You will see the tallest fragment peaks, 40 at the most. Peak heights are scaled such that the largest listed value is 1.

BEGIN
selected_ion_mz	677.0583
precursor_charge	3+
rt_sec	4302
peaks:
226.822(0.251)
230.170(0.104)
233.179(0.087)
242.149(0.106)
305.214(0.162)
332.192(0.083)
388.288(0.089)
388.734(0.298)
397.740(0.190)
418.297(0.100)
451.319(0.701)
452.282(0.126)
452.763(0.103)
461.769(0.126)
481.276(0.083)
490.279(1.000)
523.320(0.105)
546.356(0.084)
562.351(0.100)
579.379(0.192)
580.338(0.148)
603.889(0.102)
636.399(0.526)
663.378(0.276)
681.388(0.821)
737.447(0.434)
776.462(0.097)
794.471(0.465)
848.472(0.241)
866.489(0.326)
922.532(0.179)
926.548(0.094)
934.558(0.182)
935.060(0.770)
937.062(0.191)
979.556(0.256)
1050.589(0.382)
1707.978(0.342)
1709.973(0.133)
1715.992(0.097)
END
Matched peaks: 451.319 y1 +K[TMTpro], 579.379 y2 +Q, 636.399 y3 +G, 737.447 y4 +T, 866.489 y5 +E, 452.282 b1 +[TMTpro]-F, 523.320 b2 +A, 580.338 b3 +G, 681.388 b4 +T, 794.471 b5 +L, 922.532 b6 +Q, 979.556 b7 +G, 1050.589 b8 +A, 562.351 y2-17, 848.472 y5-18, 663.378 b4-18, 776.462 b5-18, 242.149 LQ internal, 305.214 intact tag
Proposed peptide: [TMTpro]-FAGTLQGAIETGQK[TMTpro] (prob. 0.99)
Modifications: a TMTpro tag on the N-terminus and a TMTpro tag on K14 | Chemical formula: C78[13C]14H151N19[15N]4O27 | Calculated mass: 2028.1501 Da | Mass error: +1.5 ppm | Intensity explained: 56% | Bonds covered: 13 of 13 | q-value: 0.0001 | From protein: Amine oxidase, flavin-containing (Bd2540, Q6MK71) | Position in protein: 491-504 | Taxon: Bdellovibrio bacteriovorus | Observed mass: 2028.153 Da | Residues whose order the peaks leave open: none

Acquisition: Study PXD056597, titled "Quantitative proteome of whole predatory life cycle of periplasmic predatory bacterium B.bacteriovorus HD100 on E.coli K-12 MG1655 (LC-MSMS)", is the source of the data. In terms of species, the sample is from Bdellovibrio bacteriovorus HD100. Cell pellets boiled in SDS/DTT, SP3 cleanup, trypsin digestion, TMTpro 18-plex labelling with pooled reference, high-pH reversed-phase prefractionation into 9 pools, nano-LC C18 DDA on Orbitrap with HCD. The sample: strain: HD100 and K-12 MG1655; material: cell pellet; genotype: wild type; medium: Ca/HEPES buffer. The protease here was trypsin. MS instrument: Orbitrap Fusion Lumos.